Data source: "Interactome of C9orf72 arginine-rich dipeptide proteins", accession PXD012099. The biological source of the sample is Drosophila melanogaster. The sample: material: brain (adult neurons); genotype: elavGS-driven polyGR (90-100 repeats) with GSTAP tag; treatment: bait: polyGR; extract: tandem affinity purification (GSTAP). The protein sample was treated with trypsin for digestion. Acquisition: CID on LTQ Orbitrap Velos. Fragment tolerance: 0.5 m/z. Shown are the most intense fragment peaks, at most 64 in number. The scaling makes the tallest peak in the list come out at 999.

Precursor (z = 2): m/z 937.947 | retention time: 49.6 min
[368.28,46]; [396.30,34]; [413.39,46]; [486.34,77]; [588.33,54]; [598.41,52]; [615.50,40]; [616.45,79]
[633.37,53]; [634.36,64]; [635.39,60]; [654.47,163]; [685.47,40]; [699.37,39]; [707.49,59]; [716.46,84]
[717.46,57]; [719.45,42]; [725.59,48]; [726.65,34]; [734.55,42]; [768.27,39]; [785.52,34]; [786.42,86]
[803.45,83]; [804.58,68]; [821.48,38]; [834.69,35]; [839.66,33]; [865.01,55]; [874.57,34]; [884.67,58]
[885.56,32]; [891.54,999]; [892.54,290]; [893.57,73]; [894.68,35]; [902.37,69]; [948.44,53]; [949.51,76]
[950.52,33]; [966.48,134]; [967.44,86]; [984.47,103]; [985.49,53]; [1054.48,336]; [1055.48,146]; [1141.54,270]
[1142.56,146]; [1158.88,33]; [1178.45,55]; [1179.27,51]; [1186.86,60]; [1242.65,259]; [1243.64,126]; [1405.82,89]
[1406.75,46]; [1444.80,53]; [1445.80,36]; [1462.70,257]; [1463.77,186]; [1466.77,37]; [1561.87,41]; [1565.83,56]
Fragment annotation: 891.54: y7+; 1054.48: y8+; 1141.54: y9+; 1242.65: y10+; 1405.82: y11+; 1462.70: y12+; 1561.87: y13+; 633.37: b7+; 821.48: b9+; 984.47: b10+; 1466.77: b14+; 1565.83: b15+; 1444.80: y12-H2O+; 396.30: b5-NH3+; 716.46: b8-H2O+; 803.45: b9-H2O+; 966.48: b10-H2O+; 892.54: y7+ 13C; 985.49: b10+ 13C; 1055.48: y8+ 13C; 1142.56: y9+ 13C; 1243.64: y10+ 13C; 1406.75: y11+ 13C; 1445.80: y12-H2O+ 13C; 1463.77: y12+ 13C
Candidates, best first:
- GANAVGYTSYPD(+57.02)NVVYK - 0.65
Measured neutral mass: 1873.879 Da